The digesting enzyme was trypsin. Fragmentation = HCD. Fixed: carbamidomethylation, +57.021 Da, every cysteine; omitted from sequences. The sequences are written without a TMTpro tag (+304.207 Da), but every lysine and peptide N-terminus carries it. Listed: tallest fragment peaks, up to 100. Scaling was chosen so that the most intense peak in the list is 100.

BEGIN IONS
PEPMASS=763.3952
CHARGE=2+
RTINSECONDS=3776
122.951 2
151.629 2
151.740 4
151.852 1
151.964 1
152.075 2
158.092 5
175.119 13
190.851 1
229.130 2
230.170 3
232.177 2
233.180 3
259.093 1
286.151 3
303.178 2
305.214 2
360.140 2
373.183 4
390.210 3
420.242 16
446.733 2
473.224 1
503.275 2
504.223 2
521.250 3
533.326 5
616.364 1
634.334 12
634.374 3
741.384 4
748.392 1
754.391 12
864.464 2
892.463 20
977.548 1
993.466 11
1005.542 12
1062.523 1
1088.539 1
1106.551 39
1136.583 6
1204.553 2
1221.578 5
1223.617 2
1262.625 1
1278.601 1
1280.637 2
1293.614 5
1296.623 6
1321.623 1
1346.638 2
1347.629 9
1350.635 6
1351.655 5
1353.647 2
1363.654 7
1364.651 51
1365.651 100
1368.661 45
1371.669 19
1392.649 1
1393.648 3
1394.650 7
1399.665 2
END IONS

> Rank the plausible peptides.
DITEEIMSGAR, 99%

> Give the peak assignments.
m/z 1106.551: y10
m/z 892.463: b5
m/z 420.242: b1
m/z 175.119: y1
m/z 634.334: y6
m/z 1005.542: b6
m/z 754.391: p-H2O^2
m/z 993.466: y9
m/z 1136.583: b7
m/z 533.326: b2
m/z 158.092: y1-NH3
m/z 373.183: y4-NH3
m/z 634.374: b3
m/z 521.250: y5
m/z 390.210: y4
m/z 286.151: y3-NH3
m/z 1223.617: b8
m/z 504.223: y5-NH3
m/z 1280.637: b9
m/z 864.464: a5
m/z 303.178: y3
m/z 229.130: y2-NH3
m/z 305.214: tag ion
m/z 360.140: TEE internal
m/z 1088.539: y10-H2O
m/z 1262.625: b9-H2O
m/z 473.224: ITEE internal
m/z 977.548: a6
m/z 616.364: b3-H2O